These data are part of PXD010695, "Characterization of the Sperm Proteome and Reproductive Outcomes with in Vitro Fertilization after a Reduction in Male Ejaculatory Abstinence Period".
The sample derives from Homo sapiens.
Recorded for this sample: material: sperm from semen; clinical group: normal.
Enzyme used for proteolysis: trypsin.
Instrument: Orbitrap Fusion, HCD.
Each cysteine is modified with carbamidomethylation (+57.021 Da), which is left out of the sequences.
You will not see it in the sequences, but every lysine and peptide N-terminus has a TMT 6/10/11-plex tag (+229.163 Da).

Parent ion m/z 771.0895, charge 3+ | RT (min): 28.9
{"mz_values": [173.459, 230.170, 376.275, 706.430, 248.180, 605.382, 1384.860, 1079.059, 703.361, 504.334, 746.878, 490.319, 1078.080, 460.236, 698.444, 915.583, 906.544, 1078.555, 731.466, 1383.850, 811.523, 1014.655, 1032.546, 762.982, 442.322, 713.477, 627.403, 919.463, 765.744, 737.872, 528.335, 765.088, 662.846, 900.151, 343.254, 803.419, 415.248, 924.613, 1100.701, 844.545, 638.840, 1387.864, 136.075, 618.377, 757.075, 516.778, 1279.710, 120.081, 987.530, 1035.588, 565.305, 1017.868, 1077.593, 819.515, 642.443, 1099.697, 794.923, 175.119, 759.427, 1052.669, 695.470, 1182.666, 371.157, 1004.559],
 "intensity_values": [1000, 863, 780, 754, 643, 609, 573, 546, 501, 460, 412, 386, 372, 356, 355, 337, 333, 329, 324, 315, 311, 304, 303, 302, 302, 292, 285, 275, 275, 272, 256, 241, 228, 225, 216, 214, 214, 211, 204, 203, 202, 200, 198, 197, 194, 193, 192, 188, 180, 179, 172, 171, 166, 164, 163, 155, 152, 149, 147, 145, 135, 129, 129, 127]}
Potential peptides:
- FRPCEIPFESLTTQK, secure
PTMs: only the fixed ones
Precursor mass error: +0.8 ppm
Share of listed intensity explained: 41%
Bond coverage: 10 of 14
Protein's organism: Homo sapiens
Fragment ions: imm(F) at 120.081, intact tag at 230.170, y1 at 376.275, b5++ at 460.236, y2 at 504.334, b6++ at 516.778, b7++ at 565.305, y3 at 605.382, b8++ at 638.840, b9++ at 703.361, y4 at 706.430, b10-H2O++ at 737.872, b10++ at 746.878, prec-H2O+++ at 765.088, b11++ at 803.419, y5 at 819.515, y6 at 906.544, b5 at 919.463, a6 at 1004.559, b6 at 1032.546, y7 at 1035.588, y8 at 1182.666, y9 at 1279.710